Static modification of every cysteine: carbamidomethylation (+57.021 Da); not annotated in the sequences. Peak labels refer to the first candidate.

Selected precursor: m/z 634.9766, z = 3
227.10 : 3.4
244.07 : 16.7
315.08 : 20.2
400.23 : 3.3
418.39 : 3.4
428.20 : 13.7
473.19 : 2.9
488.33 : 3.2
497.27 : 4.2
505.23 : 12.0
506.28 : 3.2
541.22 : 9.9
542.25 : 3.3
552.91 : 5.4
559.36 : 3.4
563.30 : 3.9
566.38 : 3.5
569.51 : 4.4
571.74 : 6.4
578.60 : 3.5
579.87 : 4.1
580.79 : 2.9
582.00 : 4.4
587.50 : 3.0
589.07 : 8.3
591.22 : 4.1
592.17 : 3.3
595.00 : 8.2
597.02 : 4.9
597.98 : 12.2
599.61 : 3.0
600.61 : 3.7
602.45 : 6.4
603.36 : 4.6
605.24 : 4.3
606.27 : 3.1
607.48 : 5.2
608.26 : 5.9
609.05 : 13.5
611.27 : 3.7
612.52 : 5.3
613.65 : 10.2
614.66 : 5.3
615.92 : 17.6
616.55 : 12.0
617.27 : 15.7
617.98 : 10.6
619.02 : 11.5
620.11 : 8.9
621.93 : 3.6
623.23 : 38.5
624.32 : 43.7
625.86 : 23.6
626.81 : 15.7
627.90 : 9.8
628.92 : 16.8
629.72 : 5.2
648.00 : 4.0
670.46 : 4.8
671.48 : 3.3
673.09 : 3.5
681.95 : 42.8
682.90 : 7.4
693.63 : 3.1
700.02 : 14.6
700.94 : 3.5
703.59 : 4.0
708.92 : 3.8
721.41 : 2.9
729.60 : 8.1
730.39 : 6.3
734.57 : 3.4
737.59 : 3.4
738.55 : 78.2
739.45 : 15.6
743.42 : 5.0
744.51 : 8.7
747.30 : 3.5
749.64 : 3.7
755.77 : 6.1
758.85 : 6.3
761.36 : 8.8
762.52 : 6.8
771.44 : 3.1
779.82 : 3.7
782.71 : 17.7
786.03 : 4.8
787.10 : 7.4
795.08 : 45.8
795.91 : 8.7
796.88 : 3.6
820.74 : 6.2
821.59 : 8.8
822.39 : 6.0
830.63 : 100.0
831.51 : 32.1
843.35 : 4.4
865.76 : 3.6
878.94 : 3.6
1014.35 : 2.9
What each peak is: 505.23 [y4]; 761.36 [y6]; 617.27 [y10++]; 681.95 [y11++]; 738.55 [y12++]; 795.08 [y13++]; 830.63 [y14++]; 244.07 [b2]; 315.08 [b3]; 428.20 [b4]; 541.22 [b5]; 670.46 [b6]; 700.02 [b12++]; 821.59 [y14-H2O++]; 628.92 [p-H2O+++]; 506.28 [y4 13C]; 542.25 [b5 13C]
Proposed peptides:
#1 DQALLEEQSKQQSNER (secure)
Modifications: none
Calculated mass: 1901.9079 Da
Intensity explained: 41%
Protein: F-actin cross-linking protein (ACTN4, A0A3Q2GVL2)
Order taken from the database: D1-Q2, E7-K10, S13-R16

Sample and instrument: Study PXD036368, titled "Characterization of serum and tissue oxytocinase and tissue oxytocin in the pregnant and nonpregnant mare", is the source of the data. Origin (species): Equus caballus. For digestion, trypsin was used. Which instrument? Orbitrap Fusion. Fragment m/z values are accurate only to about 0.5.